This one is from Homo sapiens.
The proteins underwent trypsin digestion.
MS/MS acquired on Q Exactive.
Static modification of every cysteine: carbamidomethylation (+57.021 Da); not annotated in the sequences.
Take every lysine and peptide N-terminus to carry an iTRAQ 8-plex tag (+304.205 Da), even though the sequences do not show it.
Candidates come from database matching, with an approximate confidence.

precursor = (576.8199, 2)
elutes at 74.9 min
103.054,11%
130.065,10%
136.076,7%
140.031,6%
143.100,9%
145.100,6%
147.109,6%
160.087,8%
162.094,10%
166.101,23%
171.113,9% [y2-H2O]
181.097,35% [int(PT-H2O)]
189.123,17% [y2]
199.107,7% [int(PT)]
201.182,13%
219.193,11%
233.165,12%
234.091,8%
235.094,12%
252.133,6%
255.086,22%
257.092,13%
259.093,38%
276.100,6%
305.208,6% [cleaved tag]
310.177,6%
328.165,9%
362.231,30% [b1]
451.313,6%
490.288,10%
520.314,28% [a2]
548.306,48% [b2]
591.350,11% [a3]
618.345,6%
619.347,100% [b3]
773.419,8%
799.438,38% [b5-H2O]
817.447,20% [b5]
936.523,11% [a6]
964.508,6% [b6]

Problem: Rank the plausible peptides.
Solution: GWAPTFLG
ID confidence: 95%
Also possible: nothing close

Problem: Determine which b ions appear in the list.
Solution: b1, b2, b3, b5 and b6.

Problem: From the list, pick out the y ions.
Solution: y2.

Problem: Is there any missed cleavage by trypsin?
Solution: None were missed.